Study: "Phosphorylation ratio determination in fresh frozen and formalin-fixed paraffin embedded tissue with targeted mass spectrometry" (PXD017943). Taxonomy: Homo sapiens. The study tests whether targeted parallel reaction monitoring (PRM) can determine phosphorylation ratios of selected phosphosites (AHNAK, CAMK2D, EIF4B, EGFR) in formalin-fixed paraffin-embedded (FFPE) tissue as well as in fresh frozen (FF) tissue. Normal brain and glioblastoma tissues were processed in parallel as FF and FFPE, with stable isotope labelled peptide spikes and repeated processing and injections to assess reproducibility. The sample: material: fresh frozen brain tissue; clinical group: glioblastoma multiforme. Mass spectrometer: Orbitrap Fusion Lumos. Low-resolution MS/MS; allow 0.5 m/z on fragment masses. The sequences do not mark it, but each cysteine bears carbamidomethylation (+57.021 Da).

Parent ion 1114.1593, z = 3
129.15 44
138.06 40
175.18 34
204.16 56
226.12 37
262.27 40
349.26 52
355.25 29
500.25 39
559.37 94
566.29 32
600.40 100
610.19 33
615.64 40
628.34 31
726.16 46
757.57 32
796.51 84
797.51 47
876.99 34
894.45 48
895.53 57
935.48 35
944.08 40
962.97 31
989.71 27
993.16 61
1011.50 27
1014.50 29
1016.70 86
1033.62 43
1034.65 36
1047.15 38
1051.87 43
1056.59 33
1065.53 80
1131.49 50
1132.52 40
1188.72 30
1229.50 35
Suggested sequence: no reliable match
Precursor neutral mass: 3339.456 Da